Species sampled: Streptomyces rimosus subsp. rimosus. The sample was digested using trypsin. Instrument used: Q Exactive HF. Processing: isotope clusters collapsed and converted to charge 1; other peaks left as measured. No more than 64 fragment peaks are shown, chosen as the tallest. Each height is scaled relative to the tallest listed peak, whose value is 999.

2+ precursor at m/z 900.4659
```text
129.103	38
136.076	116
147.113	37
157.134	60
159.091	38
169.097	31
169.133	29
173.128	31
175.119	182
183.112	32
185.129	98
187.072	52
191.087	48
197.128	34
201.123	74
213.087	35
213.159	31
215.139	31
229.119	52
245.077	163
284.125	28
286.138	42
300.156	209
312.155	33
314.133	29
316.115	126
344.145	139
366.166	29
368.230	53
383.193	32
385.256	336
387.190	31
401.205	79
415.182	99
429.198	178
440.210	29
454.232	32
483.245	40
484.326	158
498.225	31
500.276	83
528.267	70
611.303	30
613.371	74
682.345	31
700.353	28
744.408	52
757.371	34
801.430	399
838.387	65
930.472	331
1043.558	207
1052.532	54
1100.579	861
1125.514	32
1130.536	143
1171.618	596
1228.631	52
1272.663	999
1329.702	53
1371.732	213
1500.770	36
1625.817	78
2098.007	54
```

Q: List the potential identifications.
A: LADEVTAGLEGMEVPLR, probability 99%

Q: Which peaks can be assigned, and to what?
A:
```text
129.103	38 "?"
136.076	116 "?"
147.113	37 "?"
157.134	60 "a2"
159.091	38 "?"
169.097	31 "?"
169.133	29 "int VP-CO"
173.128	31 "int VT-CO"
175.119	182 "y1"
183.112	32 "int VT-H2O"
185.129	98 "b2"
187.072	52 "int AD"
191.087	48 "?"
197.128	34 "int VP"
201.123	74 "int VT"
213.087	35 "?"
213.159	31 "?"
215.139	31 "?"
229.119	52 "int EV"
245.077	163 "int DE"
284.125	28 "?"
286.138	42 "?"
300.156	209 "b3"
312.155	33 "?"
314.133	29 "?"
316.115	126 "int ADE"
344.145	139 "int DEV"
366.166	29 "?"
368.230	53 "y3-NH3"
383.193	32 "?"
385.256	336 "y3"
387.190	31 "?"
401.205	79 "a4"
415.182	99 "int ADEV"
429.198	178 "b4"
440.210	29 "?"
454.232	32 "?"
483.245	40 "?"
484.326	158 "y4"
498.225	31 "?"
500.276	83 "a5"
528.267	70 "b5"
611.303	30 "b6-H2O"
613.371	74 "y5"
682.345	31 "b7-H2O"
700.353	28 "b7"
744.408	52 "y6"
757.371	34 "b8"
801.430	399 "y7"
838.387	65 "?"
930.472	331 "y8"
1043.558	207 "y9"
1052.532	54 "?"
1100.579	861 "y10"
1125.514	32 "?"
1130.536	143 "?"
1171.618	596 "y11"
1228.631	52 "?"
1272.663	999 "y12"
1329.702	53 "?"
1371.732	213 "y13"
1500.770	36 "y14"
1625.817	78 "b16"
2098.007	54 "?"
```

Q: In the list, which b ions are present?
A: b2, b3, b4, b5, b7, b8 and b16.

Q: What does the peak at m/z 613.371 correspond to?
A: Identity of m/z 613.371: y5 - the last 5 residues (EVPLR), charge 1+.